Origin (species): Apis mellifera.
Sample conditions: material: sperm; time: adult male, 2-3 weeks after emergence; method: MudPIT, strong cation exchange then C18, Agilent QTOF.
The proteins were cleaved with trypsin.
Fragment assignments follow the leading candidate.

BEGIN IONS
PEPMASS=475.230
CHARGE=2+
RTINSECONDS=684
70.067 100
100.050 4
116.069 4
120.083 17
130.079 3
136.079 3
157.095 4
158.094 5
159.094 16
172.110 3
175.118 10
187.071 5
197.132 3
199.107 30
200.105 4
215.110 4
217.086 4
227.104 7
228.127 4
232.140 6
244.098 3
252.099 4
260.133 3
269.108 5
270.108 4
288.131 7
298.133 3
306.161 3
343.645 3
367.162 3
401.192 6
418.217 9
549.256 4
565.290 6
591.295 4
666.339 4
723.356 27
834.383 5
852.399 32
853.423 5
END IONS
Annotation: y1+ (175.118), y2+ (232.140), y3+ (418.217), y4+ (565.290), y5+ (666.339), y6+ (723.356), y7+ (852.399), b2+ (227.104), y1-NH3+ (158.094), y2-NH3+ (215.110), y3-NH3+ (401.192), y7-H2O+ (834.383), b4-H2O+ (367.162), a2+ (199.107), int EG (187.071), imm(P) (70.067), imm(F) (120.083), imm(W) (159.094)
Putative peptide: PEGTFWGR
Reliability: 99%
Monoisotopic mass: 948.4454 Da
Backbone bonds with an ion: 7 of 7
Source protein: Ornithine aminotransferase, mitochondrial (410582, A0A7M7IW91)
Taxon: Apis mellifera
Observed mass: 948.445 Da
Termini: one end was not made by the enzyme